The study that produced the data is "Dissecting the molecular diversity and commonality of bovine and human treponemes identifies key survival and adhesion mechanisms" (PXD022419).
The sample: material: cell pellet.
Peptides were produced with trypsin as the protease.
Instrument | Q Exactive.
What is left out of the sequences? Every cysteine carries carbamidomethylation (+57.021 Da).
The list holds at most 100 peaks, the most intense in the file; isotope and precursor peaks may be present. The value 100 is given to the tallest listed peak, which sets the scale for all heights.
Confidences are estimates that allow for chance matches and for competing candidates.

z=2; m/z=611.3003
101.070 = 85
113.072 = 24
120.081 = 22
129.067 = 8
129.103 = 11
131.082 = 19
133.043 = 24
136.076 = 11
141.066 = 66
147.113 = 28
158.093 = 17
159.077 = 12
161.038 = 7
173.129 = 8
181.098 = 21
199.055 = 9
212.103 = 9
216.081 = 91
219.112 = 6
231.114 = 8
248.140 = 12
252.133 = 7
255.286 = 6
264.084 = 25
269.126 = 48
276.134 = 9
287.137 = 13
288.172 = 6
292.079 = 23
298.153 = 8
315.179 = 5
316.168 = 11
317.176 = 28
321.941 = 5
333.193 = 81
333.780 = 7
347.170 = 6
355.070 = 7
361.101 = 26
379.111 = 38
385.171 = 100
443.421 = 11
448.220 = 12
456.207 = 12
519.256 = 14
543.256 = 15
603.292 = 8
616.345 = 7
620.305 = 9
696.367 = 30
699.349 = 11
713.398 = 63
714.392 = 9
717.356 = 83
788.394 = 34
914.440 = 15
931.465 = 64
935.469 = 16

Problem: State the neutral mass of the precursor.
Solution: It comes to 1220.586 Da, via (m/z − 1.00728) × 2.

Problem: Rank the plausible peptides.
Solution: GTQFAPTADWK (very high, 99%)

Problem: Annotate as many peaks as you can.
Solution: y1 +K 147.113 | y2 +W 333.193 | y3 +D 448.220 | y4 +A 519.256 | y5 +T 620.305 | y6 +P 717.356 | y7 +A 788.394 | y8 +F 935.469 | b2 +GT 159.077 | b3 +Q 287.137 | y1-H2O 129.103 | y2-NH3 316.168 | y6-H2O 699.349 | b2-H2O 141.066 | b3-H2O 269.126 | a2 131.082 | QFA internal 347.170 | PTAD internal 385.171 | imm. Q 101.070 | imm. F 120.081
Probably co-isolated: CMSMPLVRDN [z=2] - b2 292.079 | b3 379.111 | y5 616.345 | y6 713.398 | y8 931.465